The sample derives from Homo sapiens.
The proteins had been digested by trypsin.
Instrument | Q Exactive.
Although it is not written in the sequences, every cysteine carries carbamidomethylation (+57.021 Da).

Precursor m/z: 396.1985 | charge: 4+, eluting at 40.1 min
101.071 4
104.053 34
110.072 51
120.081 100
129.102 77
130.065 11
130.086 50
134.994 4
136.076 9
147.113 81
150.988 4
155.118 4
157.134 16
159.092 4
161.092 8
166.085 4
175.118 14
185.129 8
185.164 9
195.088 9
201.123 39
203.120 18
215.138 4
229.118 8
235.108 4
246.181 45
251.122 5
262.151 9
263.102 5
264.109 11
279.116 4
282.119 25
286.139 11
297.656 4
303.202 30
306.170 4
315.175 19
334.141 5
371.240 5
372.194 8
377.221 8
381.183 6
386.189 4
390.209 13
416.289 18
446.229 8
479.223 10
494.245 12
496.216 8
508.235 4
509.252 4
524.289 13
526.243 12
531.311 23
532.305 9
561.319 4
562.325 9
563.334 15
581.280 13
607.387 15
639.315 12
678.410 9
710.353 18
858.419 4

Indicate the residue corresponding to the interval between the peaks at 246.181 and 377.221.
That is a gap of 131.040, so it matches methionine (M) (residue mass 131.040).

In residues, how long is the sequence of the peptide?
It has 14 residues.

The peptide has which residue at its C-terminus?
Lysine, symbol K.

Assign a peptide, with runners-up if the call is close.
- TSGHVDKFADFMVK, 99%

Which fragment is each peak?
104.05: Imm-M | 110.07: Imm-H | 120.08: Imm-F | 129.10: y1-H2O | 130.09: y1-NH3 | 147.11: y1 | 161.09: a2 | 195.09: int(GH) | 235.11: int(DF-CO) | 246.18: y2 | 251.12: int(FM-CO) | 263.10: int(DF) | 264.11: int(SGH-H2O) | 279.12: int(FM) | 282.12: int(SGH) | 334.14: int(FAD) | 377.22: y3 | 446.23: y11^3 | 479.22: b13^3 | 494.25: y13^3 | 524.29: y4 | 639.32: y5 | 710.35: y6